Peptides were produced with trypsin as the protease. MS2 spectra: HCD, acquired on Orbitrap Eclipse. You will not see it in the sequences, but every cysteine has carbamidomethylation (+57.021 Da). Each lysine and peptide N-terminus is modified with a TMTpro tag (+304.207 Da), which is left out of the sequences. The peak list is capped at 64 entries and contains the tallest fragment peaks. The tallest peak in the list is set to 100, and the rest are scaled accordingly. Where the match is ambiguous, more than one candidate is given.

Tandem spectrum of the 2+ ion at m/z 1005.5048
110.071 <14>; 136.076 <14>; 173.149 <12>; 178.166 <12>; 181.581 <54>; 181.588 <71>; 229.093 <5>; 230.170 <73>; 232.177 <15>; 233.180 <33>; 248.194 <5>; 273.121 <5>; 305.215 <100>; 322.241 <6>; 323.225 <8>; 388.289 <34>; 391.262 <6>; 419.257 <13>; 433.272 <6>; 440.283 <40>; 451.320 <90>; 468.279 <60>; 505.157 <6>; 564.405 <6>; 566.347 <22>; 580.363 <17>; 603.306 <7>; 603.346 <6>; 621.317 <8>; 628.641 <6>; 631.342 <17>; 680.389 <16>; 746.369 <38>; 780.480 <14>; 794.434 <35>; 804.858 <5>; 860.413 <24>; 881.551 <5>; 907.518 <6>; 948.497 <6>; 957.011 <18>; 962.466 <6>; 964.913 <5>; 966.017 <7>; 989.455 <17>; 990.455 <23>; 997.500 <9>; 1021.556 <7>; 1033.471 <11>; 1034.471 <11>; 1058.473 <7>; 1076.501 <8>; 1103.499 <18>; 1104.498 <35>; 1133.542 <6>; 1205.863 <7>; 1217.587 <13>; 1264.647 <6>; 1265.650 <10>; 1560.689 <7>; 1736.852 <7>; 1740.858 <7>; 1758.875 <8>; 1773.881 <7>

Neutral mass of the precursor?
2008.995 Da, calculated as (m/z − 1.00728) × 2.

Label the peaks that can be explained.
tag ion (305.215), y1 (451.320), b1 (468.279), a1 (440.283), b3 (746.369), y4 (794.434), b4 (860.413), y2 (566.347), b6 (1103.499), b5 (989.455), b2 (631.342), y3 (680.389), Imm-Y (136.076), y6 (1021.556), a2 (603.346), y5 (907.518), y8 (1264.647)

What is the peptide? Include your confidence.
YYDNENINNDK
ID confidence: 99%